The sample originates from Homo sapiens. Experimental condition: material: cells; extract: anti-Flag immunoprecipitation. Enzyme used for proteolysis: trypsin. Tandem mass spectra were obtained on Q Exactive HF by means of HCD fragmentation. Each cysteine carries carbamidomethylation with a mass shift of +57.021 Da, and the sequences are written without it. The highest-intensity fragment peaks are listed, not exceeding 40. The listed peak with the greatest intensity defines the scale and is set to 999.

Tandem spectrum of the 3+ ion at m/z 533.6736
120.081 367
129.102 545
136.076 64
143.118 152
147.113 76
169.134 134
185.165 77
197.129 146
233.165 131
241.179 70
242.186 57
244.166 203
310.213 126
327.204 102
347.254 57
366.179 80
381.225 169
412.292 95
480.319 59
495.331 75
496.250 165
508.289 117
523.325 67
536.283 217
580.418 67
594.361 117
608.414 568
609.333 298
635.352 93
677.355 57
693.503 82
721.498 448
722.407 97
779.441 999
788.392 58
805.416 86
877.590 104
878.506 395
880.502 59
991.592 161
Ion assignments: 129.102 (y1-H2O), 147.113 (y1), 169.134 (int PV-CO), 197.129 (int PV), 242.186 (b2), 244.166 (y2), 310.213 (int IPV), 366.179 (int LDH), 381.225 (y3), 412.292 (b4), 496.250 (y4), 580.418 (a6), 594.361 (y11^2), 608.414 (b6), 609.333 (y5), 693.503 (a7), 721.498 (b7), 779.441 (y7), 877.590 (b9), 878.506 (y8), 991.592 (y9)
Sequence: LKGIPVLVGLLDHPK (0.99)
Formula: C76H131N19O18; Intensity explained: 72%; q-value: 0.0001; Protein: Catenin delta-1 (CTNND1, O60716); Neutral mass: 1597.999 Da; Order taken from the database: L1-K2, G3-I4, P5-V6